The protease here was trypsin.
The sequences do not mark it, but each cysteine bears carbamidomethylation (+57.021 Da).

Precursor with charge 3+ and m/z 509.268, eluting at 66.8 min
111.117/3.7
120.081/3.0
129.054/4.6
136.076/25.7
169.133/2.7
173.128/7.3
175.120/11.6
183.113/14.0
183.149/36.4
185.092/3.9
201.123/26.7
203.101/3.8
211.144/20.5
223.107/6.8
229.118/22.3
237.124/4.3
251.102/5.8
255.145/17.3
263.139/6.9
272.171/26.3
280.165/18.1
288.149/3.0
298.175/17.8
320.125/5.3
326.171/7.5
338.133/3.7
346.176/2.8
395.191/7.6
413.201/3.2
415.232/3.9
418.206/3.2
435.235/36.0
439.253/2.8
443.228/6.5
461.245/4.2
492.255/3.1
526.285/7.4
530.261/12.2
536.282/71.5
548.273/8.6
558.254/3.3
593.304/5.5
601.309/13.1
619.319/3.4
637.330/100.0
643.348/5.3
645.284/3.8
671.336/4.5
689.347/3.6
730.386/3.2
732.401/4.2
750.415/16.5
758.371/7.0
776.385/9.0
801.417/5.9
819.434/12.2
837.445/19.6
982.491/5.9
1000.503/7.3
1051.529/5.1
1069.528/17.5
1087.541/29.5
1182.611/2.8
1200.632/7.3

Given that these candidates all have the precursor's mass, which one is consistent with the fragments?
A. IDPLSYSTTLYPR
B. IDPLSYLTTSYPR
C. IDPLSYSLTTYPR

Answer C: IDPLSYSLTTYPR. Matched b and y ions per candidate: 14 for A, 12 for B and 16 for C.

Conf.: near certain, 99%
Ion assignments:
ion	m/z
imm(Y)	136.076
y1	175.120
internal PL-CO	183.149
internal TT-H2O	185.092
a2	201.123
internal TT	203.101
internal PL	211.144
internal SY-CO	223.107
b2	229.118
internal SY	251.102
y2-NH3	255.145
y2	272.171
a3	298.175
internal SYS-H2O	320.125
b3	326.171
internal SYS	338.133
internal DPLS	413.201
y3-NH3	418.206
y3	435.235
b4	439.253
b5	526.285
y4	536.282
internal PLSYS	548.273
y5-H2O	619.319
y5	637.330
b6-H2O	671.336
b6	689.347
y6-H2O	732.401
y6	750.415
b7-H2O	758.371
b7	776.385
y7-H2O	819.434
y7	837.445
y8-H2O	982.491
y8	1000.503
y9-H2O	1069.528
y9	1087.541
y10-H2O	1182.611
y10	1200.632